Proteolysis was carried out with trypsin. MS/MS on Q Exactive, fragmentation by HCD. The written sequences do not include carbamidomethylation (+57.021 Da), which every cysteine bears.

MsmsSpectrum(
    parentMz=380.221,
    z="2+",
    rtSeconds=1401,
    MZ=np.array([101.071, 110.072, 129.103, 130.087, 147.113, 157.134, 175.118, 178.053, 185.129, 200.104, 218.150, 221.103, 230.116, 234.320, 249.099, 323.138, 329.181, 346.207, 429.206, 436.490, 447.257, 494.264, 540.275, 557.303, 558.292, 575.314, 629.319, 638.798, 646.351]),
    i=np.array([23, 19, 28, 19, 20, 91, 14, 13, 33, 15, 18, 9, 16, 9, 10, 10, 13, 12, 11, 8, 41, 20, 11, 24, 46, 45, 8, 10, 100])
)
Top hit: LAQTQAK
How sure: high, 99%
PTMs: none
Intensity explained: 79%
Bonds covered: 6 of 6
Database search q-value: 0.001
Neutral mass: 758.427 Da
Fragment assignments:
101.071 immonium Q
129.103 y_1-H2O
130.087 y_1-NH3
147.113 y_1
157.134 a_2
185.129 b_2
200.104 internal-AQ
218.150 y_2
230.116 internal-QT
329.181 y_3-NH3
346.207 y_3
447.257 y_4
557.303 y_5-H2O
558.292 y_5-NH3
575.314 y_5
629.319 y_6-NH3
646.351 y_6